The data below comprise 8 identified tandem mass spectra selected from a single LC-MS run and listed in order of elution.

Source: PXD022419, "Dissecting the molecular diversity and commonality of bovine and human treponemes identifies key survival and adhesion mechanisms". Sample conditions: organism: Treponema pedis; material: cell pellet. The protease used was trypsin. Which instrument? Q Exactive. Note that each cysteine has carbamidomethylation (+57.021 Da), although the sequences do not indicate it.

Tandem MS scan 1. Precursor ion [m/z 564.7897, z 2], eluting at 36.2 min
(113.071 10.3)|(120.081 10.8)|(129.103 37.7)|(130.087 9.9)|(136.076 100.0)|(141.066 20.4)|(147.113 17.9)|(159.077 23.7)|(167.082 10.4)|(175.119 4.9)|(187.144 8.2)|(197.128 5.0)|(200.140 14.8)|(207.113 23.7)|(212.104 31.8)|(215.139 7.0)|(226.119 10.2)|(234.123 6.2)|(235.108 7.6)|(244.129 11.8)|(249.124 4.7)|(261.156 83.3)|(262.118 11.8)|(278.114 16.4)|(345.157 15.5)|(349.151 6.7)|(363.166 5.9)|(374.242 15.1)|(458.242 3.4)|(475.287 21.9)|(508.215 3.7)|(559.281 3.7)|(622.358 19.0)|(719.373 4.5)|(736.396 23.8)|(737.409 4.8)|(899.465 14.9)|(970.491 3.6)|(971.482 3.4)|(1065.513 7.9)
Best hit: ASAYNFTLNK
ID confidence: high, 99%
Modifications: none
Residues whose order the peaks leave open: A1-S2
Fragment matches: y1 = 147.11; y2 = 261.16; y3 = 374.24; y4 = 475.29; y5 = 622.36; y6 = 736.40; y7 = 899.47; y8 = 970.49; b2 = 159.08; y1-H2O = 129.10; y1-NH3 = 130.09; y2-NH3 = 244.13; y6-NH3 = 719.37; b2-H2O = 141.07; b3-H2O = 212.10; internal TL-CO = 187.14; internal TL-H2O = 197.13; internal AY-CO = 207.11; internal TL = 215.14; internal NF-CO = 234.12; internal AY = 235.11; internal FT = 249.12; internal NF = 262.12; internal YN = 278.11; internal NFT-H2O = 345.16; internal AYN = 349.15; internal NFT = 363.17; F immonium = 120.08; Y immonium = 136.08

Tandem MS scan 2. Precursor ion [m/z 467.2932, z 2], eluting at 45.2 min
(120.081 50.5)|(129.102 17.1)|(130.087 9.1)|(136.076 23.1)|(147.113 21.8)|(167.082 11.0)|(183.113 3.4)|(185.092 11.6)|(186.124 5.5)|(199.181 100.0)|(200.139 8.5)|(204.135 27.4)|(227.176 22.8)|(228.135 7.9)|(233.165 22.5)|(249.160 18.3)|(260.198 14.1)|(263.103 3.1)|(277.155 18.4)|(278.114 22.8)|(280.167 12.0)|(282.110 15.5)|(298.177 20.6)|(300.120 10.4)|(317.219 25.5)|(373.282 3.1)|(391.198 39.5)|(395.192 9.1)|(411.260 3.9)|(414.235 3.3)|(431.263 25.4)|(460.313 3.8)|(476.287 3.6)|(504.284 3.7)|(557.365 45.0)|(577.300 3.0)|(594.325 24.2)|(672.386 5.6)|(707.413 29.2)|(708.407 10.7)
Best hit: LILYNLGK
ID confidence: high, 99%
Modifications: none
Residues whose order the peaks leave open: none
Fragment matches: y1 = 147.11; y2 = 204.14; y3 = 317.22; y4 = 431.26; y5 = 594.33; y6 = 707.41; b2 = 227.18; y1-H2O = 129.10; y1-NH3 = 130.09; y2-H2O = 186.12; y4-NH3 = 414.24; y5-NH3 = 577.30; a2 = 199.18; internal NL-CO = 200.14; internal NL = 228.14; internal LY-CO = 249.16; internal LY = 277.16; internal YN = 278.11; internal LYN = 391.20; internal ILYN = 504.28; Y immonium = 136.08

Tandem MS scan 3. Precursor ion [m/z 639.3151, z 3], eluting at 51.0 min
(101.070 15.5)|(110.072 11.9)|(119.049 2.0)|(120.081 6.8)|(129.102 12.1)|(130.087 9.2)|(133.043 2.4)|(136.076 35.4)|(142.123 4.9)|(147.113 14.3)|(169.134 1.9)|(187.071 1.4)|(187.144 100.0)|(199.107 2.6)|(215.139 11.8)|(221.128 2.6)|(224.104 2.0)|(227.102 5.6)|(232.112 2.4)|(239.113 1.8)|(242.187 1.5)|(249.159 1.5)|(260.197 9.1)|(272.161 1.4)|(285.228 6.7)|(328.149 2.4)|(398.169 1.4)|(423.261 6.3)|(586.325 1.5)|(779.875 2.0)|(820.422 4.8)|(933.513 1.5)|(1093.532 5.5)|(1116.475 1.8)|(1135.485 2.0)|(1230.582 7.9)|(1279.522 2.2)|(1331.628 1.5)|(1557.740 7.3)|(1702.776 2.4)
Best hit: TLGSPETHCLSFYYLK
ID confidence: high, 99%
Modifications: only the fixed ones
Residues whose order the peaks leave open: T1-L2, P5-T7, S11-F12
Fragment matches: y1 = 147.11; y2 = 260.20; y3 = 423.26; y4 = 586.33; y6 = 820.42; y7 = 933.51; y8 = 1093.53; y9 = 1230.58; y12 = 1557.74; b2 = 215.14; b3 = 272.16; y1-H2O = 129.10; y1-NH3 = 130.09; y2-H2O = 242.19; a2 = 187.14; internal PE-CO = 199.11; internal PE = 227.10; internal TH = 239.11; internal PET = 328.15; internal SFY = 398.17; H immonium = 110.07; F immonium = 120.08; C(cam) immonium = 133.04; Y immonium = 136.08

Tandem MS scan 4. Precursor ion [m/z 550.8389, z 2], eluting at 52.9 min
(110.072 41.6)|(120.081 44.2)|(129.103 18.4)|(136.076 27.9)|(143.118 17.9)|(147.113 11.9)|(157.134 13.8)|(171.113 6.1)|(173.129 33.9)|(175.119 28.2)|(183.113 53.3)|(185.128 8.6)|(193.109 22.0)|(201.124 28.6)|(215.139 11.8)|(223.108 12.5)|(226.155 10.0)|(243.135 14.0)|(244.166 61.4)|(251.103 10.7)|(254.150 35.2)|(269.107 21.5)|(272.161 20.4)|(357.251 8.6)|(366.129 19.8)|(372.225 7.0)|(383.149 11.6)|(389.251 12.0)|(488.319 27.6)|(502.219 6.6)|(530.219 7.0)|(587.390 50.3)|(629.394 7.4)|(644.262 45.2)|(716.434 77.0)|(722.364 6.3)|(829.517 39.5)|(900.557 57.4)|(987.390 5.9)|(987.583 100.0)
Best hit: ISALEVVLTR
ID confidence: high, 99%
Modifications: none
Residues whose order the peaks leave open: L8-T9
Fragment matches: y1 = 175.12; y3 = 389.25; y4 = 488.32; y5 = 587.39; y6 = 716.43; y7 = 829.52; y8 = 900.56; y9 = 987.58; b2 = 201.12; b3 = 272.16; y3-NH3 = 372.23; b2-H2O = 183.11; b3-H2O = 254.15; a2 = 173.13; a3 = 244.17; internal AL-CO = 157.13; internal AL = 185.13; internal LT = 215.14; internal LE = 243.14
Probable co-eluting peptide: HMGGFNIGLSYDLPK [z=3] - y1 = 147.11; b2 = 269.11; y3 = 357.25; b4 = 383.15; b5 = 530.22; b6 = 644.26

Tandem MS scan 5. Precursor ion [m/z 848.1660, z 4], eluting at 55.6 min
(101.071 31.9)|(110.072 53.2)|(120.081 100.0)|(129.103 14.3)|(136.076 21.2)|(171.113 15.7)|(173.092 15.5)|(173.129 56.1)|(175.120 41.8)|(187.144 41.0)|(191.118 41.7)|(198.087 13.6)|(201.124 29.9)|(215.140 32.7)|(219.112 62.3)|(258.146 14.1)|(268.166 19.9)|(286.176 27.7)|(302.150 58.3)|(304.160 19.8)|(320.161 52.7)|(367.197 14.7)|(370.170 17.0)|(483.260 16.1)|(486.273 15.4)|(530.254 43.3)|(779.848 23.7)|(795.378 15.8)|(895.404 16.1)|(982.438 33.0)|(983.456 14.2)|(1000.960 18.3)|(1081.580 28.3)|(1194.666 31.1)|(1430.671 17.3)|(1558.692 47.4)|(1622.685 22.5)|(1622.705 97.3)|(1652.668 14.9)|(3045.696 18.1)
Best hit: FATLAVSLGDAETLIQHPASM[Oxidation]THSTYTPEER
ID confidence: fairly high, 90%
Modifications: oxidation on M21
Residues whose order the peaks leave open: F1-A2, L4-L14, I15-H17, P18-H23, T25-T27, P28-E29
Fragment matches: y1 = 175.12; y2 = 304.16; y4 = 530.25; y7 = 895.40; y8 = 982.44; y14 = 1622.71; y17^2 = 1000.96; b2 = 219.11; b3 = 320.16; b27^2 = 1430.67; b3-H2O = 302.15; b5-H2O = 486.27; a2 = 191.12; internal AV = 171.11; internal AT = 173.09; internal SL-CO = 173.13; internal TL-CO = 187.14; internal SL = 201.12; internal TL = 215.14; internal AVS = 258.15; internal ATL-H2O = 268.17; internal ATL = 286.18; Q immonium = 101.07; H immonium = 110.07; F immonium = 120.08; Y immonium = 136.08

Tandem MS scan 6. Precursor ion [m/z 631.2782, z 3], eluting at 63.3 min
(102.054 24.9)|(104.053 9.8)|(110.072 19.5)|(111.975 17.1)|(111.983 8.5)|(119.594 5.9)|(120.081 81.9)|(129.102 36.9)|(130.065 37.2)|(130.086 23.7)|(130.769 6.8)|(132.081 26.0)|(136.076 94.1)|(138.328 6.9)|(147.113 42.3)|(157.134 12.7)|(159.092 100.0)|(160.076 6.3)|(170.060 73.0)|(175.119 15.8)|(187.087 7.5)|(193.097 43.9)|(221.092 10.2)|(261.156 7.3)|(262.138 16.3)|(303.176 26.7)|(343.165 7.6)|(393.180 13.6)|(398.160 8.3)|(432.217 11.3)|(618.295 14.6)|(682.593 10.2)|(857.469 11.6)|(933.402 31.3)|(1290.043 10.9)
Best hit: GYALEDYFGEEWEQR
ID confidence: fairly high, 90%
Modifications: none
Residues whose order the peaks leave open: G1-Y2, A3-F8, G9-E11
Fragment matches: y1 = 175.12; y2 = 303.18; y3 = 432.22; y4 = 618.30; y7 = 933.40; b2 = 221.09; a2 = 193.10; E immonium = 102.05; F immonium = 120.08; Y immonium = 136.08; W immonium = 159.09

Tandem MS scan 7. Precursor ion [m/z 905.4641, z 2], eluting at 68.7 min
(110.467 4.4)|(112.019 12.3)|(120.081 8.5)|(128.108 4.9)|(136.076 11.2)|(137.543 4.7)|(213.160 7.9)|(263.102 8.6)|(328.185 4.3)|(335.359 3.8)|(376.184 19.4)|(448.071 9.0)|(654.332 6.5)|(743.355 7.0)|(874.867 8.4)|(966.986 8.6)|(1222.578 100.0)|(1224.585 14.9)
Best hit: FDLVIPGIPDNYGYAR
ID confidence: fairly high, 90%
Modifications: none
Residues whose order the peaks leave open: F1-D2, V4-I5, P6-D10, N11-R16
Fragment matches: y6 = 743.36; y11 = 1222.58; b2 = 263.10; b3 = 376.18; internal LV = 213.16; internal DLV = 328.19; F immonium = 120.08; Y immonium = 136.08

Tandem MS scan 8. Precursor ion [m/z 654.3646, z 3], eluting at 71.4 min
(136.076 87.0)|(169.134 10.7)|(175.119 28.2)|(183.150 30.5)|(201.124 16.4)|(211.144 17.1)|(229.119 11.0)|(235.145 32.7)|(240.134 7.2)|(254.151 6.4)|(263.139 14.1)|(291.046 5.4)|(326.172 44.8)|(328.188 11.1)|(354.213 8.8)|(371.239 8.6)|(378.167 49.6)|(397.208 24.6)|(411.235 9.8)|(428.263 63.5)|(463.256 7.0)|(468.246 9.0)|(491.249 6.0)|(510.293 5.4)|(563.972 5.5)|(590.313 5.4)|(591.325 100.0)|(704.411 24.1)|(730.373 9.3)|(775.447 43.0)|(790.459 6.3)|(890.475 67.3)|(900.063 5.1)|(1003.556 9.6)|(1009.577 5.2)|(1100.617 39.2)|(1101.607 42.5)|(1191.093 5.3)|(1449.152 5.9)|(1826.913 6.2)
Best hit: YVDIVGTIPLDAIYGPVR
ID confidence: high, 99%
Modifications: none
Residues whose order the peaks leave open: Y1-V2, G6-I8, P16-V17
Fragment matches: y1 = 175.12; y3 = 371.24; y4 = 428.26; y5 = 591.33; y6 = 704.41; y7 = 775.45; y8 = 890.48; y9 = 1003.56; y10 = 1100.62; b2 = 263.14; b3 = 378.17; b4 = 491.25; b5 = 590.31; y3-NH3 = 354.21; y4-NH3 = 411.24; b7-H2O = 730.37; a2 = 235.15; a4 = 463.26; internal IP-CO = 183.15; internal DI-CO = 201.12; internal IP = 211.14; internal DI = 229.12; internal GPV = 254.15; internal PLD = 326.17; internal VDI = 328.19; internal PLDA = 397.21; internal PLDAI = 510.29; Y immonium = 136.08